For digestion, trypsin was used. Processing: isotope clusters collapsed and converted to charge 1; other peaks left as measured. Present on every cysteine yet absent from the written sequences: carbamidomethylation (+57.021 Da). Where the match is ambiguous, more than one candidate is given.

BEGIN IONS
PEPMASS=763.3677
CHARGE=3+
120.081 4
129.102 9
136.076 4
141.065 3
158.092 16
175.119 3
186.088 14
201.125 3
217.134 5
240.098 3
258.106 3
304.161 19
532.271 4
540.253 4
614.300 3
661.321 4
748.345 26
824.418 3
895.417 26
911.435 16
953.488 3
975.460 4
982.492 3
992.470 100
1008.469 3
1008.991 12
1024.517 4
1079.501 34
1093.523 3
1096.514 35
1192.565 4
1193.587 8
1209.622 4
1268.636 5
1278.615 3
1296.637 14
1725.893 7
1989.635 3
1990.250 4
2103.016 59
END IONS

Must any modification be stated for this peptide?
Modifications to report: none.

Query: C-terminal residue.
The residue is arginine (R).

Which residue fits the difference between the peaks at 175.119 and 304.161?
Observed difference: 129.042. Matching residue: glutamate (E). Residue mass: 129.043.

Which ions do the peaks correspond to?
175.12 y1 +R; 304.16 y2 +E; 532.27 y4 +LD; 661.32 y5 +E; 748.35 y6 +S; 895.42 y7 +F; 992.47 y8 +P; 1079.50 y9 +S; 540.25 y9++; 2103.02 y20; 186.09 b2 +NA; 614.30 b6; 1096.51 b12; 1296.64 b14 +LS; 1278.62 b14-H2O; 158.09 a2; 1268.64 a14; 201.13 internal LS; 120.08 imm. F

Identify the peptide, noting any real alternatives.
1. NASANRPGGGVDLSPFSELDER, almost certain, 99%

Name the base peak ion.
The peak at m/z 992.470 belongs to y8, i.e. the last 8 residues (PFSELDER), charge 1+.

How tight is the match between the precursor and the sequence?
Calculation gives m/z 763.3682, hence an error of -0.7 ppm.

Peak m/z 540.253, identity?
The identity of the m/z 540.253 peak is y9++: the last 9 residues (SPFSELDER), charge 2+.

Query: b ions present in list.
b2, b6, b12 and b14.